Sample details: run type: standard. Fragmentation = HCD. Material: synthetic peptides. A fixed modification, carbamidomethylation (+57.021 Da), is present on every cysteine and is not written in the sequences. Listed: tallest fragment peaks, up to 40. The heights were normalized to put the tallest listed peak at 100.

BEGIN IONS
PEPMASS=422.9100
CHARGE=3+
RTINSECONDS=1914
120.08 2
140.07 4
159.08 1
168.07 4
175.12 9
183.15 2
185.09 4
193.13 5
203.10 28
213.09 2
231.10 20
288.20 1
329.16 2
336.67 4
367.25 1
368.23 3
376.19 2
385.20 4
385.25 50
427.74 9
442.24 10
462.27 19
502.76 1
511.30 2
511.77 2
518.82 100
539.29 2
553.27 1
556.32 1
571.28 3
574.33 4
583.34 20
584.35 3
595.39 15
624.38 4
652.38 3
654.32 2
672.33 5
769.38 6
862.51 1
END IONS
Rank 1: TELGRDPIPLR
ID confidence: confident, 99%
Theoretical neutral mass: 1265.7092 Da
Error: -0.8 ppm
Explained intensity: 87%
Order not fixed by the main ion series: G4-D6
Marked peaks:
m/z 175.12: y1
m/z 193.13: y3^2
m/z 203.10: a2
m/z 213.09: b2-H2O
m/z 231.10: b2
m/z 288.20: y2
m/z 329.16: int(GRD)
m/z 336.67: b6^2
m/z 367.25: y3-H2O
m/z 368.23: y3-NH3
m/z 376.19: b7-H2O^2
m/z 385.20: b7^2
m/z 385.25: y3
m/z 442.24: int(LGRD)
m/z 462.27: y8^2
m/z 518.82: y9^2
m/z 539.29: b5-H2O
m/z 574.33: y10-H2O^2
m/z 583.34: y10^2
m/z 595.39: y5
m/z 654.32: b6-H2O
m/z 672.33: b6
m/z 769.38: b7